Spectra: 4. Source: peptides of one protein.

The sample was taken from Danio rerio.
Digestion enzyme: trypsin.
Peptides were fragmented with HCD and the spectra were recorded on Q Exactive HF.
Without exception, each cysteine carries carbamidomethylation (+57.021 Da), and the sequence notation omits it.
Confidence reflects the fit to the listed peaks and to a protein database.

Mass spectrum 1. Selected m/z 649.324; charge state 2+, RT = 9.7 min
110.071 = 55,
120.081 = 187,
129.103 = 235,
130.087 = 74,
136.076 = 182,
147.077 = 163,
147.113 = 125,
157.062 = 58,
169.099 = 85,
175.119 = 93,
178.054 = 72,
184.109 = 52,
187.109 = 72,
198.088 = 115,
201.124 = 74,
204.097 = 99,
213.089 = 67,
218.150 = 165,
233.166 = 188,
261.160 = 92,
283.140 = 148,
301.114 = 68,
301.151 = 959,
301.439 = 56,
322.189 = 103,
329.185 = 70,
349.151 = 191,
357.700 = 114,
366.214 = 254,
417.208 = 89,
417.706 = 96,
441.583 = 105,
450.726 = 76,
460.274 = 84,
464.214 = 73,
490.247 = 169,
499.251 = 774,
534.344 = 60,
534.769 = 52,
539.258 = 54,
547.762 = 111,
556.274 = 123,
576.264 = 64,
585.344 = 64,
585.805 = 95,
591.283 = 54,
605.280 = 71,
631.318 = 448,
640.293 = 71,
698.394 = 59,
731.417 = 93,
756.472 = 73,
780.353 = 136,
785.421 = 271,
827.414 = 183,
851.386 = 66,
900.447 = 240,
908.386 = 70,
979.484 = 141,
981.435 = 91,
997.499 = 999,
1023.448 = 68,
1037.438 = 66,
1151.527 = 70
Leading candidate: VSNPDSTHIEAK [high, 99%]
Ion assignments:
110.071  imm(H)
129.103  y(1)-H2O
130.087  y(1)-NH3
147.113  y(1)
169.099  b(2)-H2O
187.109  b(2)
201.124  y(2)-NH3
213.089  int(PD)
218.150  y(2)
283.140  b(3)-H2O
301.151  b(3)
329.185  y(3)-H2O
450.726  y(8)(2+)
460.274  y(4)
490.247  y(9)-H2O(2+)
499.251  y(9)(2+)
547.762  y(10)-NH3(2+)
556.274  y(10)(2+)
591.283  y(11)-NH3(2+)
785.421  y(7)
900.447  y(8)
979.484  y(9)-H2O
997.499  y(9)
1151.527  b(11)

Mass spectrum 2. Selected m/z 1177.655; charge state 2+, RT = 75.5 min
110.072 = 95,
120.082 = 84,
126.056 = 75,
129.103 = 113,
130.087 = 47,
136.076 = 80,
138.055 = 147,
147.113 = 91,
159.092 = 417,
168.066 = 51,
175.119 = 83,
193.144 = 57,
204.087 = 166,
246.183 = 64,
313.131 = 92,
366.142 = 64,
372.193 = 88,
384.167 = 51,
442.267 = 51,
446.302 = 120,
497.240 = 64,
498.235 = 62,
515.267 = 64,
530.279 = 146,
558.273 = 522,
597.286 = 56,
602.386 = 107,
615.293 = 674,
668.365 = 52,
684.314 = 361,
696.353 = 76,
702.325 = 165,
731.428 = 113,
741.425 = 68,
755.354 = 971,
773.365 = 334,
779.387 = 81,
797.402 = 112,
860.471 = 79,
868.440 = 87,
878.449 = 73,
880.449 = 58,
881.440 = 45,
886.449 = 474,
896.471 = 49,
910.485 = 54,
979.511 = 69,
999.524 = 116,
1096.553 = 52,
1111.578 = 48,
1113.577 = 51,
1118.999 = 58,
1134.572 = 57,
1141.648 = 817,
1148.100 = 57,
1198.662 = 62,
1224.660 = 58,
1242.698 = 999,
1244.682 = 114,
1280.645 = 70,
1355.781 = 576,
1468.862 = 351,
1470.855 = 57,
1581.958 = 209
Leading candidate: [-17.0265]-QFLWGSALLITPALEEGVTVVK [high, 99%]
Ion assignments:
120.082  imm(F)
129.103  y(1)-H2O
130.087  y(1)-NH3
147.113  y(1)
159.092  imm(W)
246.183  y(2)
372.193  b(3)
446.302  y(4)
530.279  a(4)
558.273  b(4)
597.286  b(5)-H2O
602.386  y(6)
615.293  b(5)
684.314  b(6)-H2O
702.325  b(6)
731.428  y(7)
755.354  b(7)-H2O
773.365  b(7)
860.471  y(8)
868.440  b(8)-H2O
886.449  b(8)
999.524  b(9)
1141.648  y(11)
1242.698  y(12)
1355.781  y(13)
1468.862  y(14)
1581.958  y(15)

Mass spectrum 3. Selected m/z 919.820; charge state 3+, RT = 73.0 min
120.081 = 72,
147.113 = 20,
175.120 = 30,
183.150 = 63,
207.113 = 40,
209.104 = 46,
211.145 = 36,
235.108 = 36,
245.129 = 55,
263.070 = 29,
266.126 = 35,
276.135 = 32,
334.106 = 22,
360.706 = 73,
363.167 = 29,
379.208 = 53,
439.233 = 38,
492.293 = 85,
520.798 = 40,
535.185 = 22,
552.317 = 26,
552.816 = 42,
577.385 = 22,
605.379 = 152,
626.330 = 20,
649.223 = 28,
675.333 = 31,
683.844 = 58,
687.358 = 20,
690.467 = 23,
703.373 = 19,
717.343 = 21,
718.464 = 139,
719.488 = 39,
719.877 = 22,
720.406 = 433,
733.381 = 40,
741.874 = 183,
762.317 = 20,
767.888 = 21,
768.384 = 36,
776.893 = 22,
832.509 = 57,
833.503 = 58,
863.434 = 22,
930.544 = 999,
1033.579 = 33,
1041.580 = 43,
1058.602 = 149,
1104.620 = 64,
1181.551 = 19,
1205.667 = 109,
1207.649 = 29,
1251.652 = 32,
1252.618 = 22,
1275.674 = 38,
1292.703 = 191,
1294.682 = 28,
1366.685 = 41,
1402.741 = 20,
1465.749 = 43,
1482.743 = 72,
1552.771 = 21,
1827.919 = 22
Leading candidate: AHGILLLNSNAM[+15.9949]DVSFQPIPALTYR [high, 99%]
Ion assignments:
120.081  imm(F)
175.120  y(1)
183.150  int(PI-CO)
207.113  int(SF-CO)
209.104  b(2)
211.145  int(PI)
235.108  int(SF)
263.070  int(M[+15.9949]D)
266.126  b(3)
276.135  int(FQ)
334.106  int(AM[+15.9949]D)
360.706  y(6)(2+)
363.167  int(SFQ)
379.208  b(4)
439.233  y(3)
492.293  b(5)
520.798  y(9)-H2O(2+)
552.317  y(4)
552.816  b(11)(2+)
577.385  a(6)
605.379  b(6)
626.330  b(12)(2+)
675.333  b(13)-NH3(2+)
683.844  b(13)(2+)
690.467  a(7)
703.373  y(6)-NH3
718.464  b(7)
720.406  y(6)
733.381  b(14)(2+)
767.888  b(15)-H2O(2+)
768.384  b(15)-NH3(2+)
776.893  b(15)(2+)
832.509  b(8)
930.544  y(8)
1033.579  b(10)
1041.580  y(9)-NH3
1058.602  y(9)
1104.620  b(11)
1205.667  y(10)
1251.652  b(12)
1275.674  y(11)-NH3
1292.703  y(11)
1366.685  b(13)
1465.749  b(14)
1552.771  b(15)
1827.919  b(17)

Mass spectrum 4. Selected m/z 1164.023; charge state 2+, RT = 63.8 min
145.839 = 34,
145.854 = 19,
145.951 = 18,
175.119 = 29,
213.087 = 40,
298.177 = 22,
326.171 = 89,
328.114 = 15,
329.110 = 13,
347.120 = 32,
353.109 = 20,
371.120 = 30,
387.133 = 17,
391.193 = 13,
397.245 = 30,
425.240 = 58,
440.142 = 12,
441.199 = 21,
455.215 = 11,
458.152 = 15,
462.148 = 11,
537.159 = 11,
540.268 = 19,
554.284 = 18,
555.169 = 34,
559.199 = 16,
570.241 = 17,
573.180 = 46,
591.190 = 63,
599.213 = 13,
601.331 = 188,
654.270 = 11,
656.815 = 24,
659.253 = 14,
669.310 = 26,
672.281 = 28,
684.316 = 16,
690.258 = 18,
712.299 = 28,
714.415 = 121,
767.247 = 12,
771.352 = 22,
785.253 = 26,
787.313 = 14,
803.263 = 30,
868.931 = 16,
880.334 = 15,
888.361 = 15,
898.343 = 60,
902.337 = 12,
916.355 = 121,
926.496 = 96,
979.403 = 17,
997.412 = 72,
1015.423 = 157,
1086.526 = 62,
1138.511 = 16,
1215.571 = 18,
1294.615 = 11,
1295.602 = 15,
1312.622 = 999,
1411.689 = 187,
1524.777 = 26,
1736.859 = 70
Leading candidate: EDSGSDPDIVPECPDIPLTDR [high, 99%]
Ion assignments:
175.119  y(1)
213.087  int(DP)
326.171  int(PDI)
328.114  int(DPD)
347.120  int(DSGS)
371.120  b(4)-H2O
387.133  int(PEC)
391.193  y(3)
425.240  int(PDIV)
441.199  int(DPDI)
458.152  b(5)-H2O
573.180  b(6)-H2O
591.190  b(6)
599.213  int(PECPD)
601.331  y(5)
656.815  y(11)(2+)
712.299  int(PECPDI)
714.415  y(6)
785.253  b(8)-H2O
803.263  b(8)
868.931  y(15)(2+)
888.361  a(9)
898.343  b(9)-H2O
916.355  b(9)
926.496  y(8)
997.412  b(10)-H2O
1015.423  b(10)
1086.526  y(9)
1215.571  y(10)
1294.615  y(11)-H2O
1295.602  y(11)-NH3
1312.622  y(11)
1411.689  y(12)
1524.777  y(13)
1736.859  y(15)

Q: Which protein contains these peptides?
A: Sucrase-isomaltase, intestinal (si, A0AC58HWA7).